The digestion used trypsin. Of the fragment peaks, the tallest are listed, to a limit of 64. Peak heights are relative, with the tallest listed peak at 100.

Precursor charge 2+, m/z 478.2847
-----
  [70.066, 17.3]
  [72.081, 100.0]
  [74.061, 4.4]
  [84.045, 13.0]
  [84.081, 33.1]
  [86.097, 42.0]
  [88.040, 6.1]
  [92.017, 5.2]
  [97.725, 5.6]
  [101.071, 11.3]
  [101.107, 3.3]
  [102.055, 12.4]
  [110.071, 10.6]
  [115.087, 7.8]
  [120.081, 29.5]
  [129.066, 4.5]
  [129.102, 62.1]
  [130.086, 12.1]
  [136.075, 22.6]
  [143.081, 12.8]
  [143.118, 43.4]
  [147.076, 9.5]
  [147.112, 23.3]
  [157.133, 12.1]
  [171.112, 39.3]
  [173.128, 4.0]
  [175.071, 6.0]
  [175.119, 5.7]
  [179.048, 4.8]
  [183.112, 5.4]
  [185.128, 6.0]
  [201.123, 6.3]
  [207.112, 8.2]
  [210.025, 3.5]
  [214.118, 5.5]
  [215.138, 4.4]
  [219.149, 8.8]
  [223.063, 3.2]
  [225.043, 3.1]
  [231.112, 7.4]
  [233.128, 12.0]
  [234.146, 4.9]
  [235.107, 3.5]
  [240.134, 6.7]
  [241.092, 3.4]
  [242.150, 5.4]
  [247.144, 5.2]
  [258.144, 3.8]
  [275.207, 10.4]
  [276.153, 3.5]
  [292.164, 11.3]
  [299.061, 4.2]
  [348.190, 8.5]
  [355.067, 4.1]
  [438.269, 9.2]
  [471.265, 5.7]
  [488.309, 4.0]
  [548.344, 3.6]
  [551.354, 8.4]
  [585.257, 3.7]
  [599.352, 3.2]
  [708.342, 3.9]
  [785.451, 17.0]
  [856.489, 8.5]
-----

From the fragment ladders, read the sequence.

In neutral form, the 2+ precursor at m/z 478.2847 has a mass of 954.555 Da.

The y ions, taken from the C-terminus, build up from water plus a proton (19.018):
y1 147.112: +128.094 = K
y2 275.207: +128.095 = K
y3 438.269: +163.062 = Y
y4 551.354: +113.085 = L/I
y6 785.451: +234.097 = a gap that fits A + Y, or F + S, or H + P (order open)
y7 856.489: +71.038 = A
From the last y ion to the whole peptide (MH+): 99.07 = V

b ions in order from the N-terminus, measured from a proton (1.007):
b2 171.112: +170.105 = a gap that fits A + V, or G + L/I (order open)
b3 242.150: +71.038 = A

Between the cleavages of b 242.150 and y 551.354, by the precursor mass: 163.07 = Y

The spectrum matches VAAYIYKK, whose calculated mass is 954.554 Da. The masses do not tell L from I, so that choice is not read from the ladders.

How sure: high, 99%
Ions assigned: 72.08 [imm(V)], 84.08 [imm(K-NH3)], 86.10 [imm(L/I)], 101.11 [imm(K)], 115.09 [int. AA-CO], 129.10 [y1-H2O], 130.09 [y1-NH3], 136.08 [imm(Y)], 143.08 [int. AA], 143.12 [a2], 147.11 [y1], 171.11 [b2], 207.11 [int. AY-CO], 235.11 [int. AY], 242.15 [b3], 275.21 [y2], 292.16 [int. YK], 348.19 [int. AYI], 438.27 [y3], 551.35 [y4], 785.45 [y6], 856.49 [y7]